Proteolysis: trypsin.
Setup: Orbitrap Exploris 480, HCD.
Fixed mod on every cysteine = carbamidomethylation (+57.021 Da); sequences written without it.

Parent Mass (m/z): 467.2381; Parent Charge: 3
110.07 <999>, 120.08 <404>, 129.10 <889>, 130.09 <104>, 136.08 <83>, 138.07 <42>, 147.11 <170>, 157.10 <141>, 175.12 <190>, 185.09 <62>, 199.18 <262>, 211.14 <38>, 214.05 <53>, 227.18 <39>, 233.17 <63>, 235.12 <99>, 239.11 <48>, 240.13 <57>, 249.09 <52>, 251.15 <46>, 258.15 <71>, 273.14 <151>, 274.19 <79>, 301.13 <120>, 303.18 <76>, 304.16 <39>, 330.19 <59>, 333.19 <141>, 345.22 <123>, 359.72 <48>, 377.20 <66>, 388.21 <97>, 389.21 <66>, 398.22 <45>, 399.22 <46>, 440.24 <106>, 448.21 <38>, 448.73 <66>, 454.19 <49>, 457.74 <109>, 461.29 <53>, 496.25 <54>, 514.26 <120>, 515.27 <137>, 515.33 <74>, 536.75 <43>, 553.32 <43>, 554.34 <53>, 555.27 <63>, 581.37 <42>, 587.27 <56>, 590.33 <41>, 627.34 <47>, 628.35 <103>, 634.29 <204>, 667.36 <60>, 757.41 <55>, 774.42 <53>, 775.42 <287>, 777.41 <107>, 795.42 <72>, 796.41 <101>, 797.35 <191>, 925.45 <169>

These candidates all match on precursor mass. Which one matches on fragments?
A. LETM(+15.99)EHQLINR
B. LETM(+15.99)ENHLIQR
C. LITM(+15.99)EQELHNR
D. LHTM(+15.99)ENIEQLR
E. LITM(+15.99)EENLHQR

The answer is E.

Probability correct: 99%
Ion assignments: y1 at 175.12; y2 at 303.18; y3 at 440.24; y4 at 553.32; y5 at 667.36; y6 at 796.41; y7 at 925.45; y8^2 at 536.75; y9^2 at 587.27; b2 at 227.18; y9-64^2 at 555.27; a2 at 199.18; imm H at 110.07